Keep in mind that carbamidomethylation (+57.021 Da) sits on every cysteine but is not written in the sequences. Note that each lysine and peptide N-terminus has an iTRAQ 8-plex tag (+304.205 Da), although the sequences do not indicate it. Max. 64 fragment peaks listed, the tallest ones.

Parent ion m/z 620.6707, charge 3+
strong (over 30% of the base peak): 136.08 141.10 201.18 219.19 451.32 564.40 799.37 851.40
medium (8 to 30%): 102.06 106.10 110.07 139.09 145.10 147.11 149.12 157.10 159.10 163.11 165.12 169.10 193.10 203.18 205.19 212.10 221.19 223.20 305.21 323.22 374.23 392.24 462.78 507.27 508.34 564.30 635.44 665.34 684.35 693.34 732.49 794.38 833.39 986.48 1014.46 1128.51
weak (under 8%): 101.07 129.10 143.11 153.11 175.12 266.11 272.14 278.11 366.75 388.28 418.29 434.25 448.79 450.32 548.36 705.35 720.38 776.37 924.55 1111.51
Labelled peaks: y1 +K at 451.32; y2 +G at 508.34; b1 +S at 392.24; b3 +YE at 684.35; b4 +D at 799.37; b7 +PTN at 1111.51; immonium Q at 101.07; immonium E at 102.06; immonium Y at 136.08; cleaved tag at 305.21
Top candidate: SYEDPTNIQGK
Chance of being right: 98%
Modified residues: only the fixed ones
Intensity explained: 25%
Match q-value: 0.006
Measured neutral mass: 1858.990 Da
Residues the ladder does not order: Y2-E3, P5-N7, I8-Q9

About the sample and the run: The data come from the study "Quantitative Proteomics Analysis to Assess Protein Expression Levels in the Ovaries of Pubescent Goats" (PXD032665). Material from Capra hircus was analysed. Sample details: strain: Anhui white goat; material: ovary; itraq mix: prepubertal and pubertal ovaries. Digestion protease: trypsin. Which instrument? Q Exactive HF.